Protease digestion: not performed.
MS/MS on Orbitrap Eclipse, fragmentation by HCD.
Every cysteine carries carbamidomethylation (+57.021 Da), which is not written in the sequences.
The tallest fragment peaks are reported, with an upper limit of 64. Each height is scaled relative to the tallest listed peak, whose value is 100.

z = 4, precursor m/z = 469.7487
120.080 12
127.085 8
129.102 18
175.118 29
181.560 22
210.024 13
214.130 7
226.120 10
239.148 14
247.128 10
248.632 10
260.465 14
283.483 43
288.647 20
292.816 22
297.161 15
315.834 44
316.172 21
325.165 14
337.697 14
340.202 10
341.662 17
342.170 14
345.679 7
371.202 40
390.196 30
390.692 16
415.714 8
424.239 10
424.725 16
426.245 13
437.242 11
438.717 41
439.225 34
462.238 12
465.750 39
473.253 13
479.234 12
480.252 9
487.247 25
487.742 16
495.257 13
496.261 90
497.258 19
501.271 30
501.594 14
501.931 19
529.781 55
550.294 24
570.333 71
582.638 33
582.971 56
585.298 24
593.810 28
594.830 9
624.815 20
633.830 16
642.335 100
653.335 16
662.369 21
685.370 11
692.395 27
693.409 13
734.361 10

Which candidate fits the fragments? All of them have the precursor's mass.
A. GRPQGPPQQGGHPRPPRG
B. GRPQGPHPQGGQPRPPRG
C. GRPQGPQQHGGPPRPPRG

Answer: A
How many b and y ions match? 11 for A, 7 for B and 7 for C.

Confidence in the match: very strong
What each peak is:
214.130 → b2
248.632 → b5++
288.647 → b6-NH3++
297.161 → b6++
340.202 → y6++
426.245 → y4
437.242 → y8++
465.750 → y9++
479.234 → b5-NH3
496.261 → b5
529.781 → y10++
585.298 → y11-NH3++
593.810 → y11++
633.830 → y12-NH3++
642.335 → y12++
662.369 → y6-NH3